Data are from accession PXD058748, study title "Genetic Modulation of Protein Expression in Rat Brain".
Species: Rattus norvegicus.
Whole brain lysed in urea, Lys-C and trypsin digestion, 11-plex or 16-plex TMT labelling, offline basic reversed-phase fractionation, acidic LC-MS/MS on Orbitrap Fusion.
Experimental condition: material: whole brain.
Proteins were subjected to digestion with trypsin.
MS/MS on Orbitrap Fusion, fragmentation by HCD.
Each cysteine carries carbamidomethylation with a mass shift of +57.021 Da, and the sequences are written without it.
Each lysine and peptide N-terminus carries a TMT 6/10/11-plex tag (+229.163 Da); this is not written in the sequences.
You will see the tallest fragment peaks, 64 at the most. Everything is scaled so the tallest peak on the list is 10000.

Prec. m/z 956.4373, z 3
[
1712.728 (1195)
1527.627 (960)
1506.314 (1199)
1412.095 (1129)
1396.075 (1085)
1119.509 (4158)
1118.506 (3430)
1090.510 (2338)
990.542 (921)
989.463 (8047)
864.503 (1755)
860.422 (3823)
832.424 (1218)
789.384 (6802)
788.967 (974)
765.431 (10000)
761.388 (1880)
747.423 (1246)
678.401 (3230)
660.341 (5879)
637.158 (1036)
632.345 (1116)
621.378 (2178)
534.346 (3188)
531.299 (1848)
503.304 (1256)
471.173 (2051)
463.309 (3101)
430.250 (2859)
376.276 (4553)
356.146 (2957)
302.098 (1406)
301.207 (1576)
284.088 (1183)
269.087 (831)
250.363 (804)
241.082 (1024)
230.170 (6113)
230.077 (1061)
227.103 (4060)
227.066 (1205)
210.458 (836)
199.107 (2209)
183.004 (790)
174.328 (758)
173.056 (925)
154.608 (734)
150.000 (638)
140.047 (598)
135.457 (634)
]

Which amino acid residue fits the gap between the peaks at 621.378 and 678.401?
The peaks are 57.023 apart, matching glycine (G) with residue mass 57.021.

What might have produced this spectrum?
AETEEAEEPEEDGEDNVSGSASK
Confidence: secure, 99%
Runners-up: nothing close

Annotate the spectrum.
173.056 (int. DG), 199.107 (int. EP-28), 227.103 (int. EP), 230.077 (int. DN), 230.170 (tag ion), 284.088 (int. EDG-18), 301.207 (b1), 302.098 (int. EDG), 356.146 (int. EEP), 376.276 (y1), 430.250 (b2), 463.309 (y2), 471.173 (int. PEED), 503.304 (a3), 531.299 (b3), 534.346 (y3), 621.378 (y4), 632.345 (a4), 660.341 (b4), 678.401 (y5), 747.423 (y6-18), 761.388 (a5), 765.431 (y6), 789.384 (b5), 832.424 (a6), 860.422 (b6), 864.503 (y7), 989.463 (b7), 1090.510 (a8), 1118.506 (b8), 1119.509 (b8 iso1)

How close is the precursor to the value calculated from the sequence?
theoretical_mz=956.4367; error=+0.7 ppm.

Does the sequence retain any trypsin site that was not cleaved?
No, none.

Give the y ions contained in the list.
y1, y2, y3, y4, y5, y6 and y7.

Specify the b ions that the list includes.
b1, b2, b3, b4, b5, b6, b7 and b8.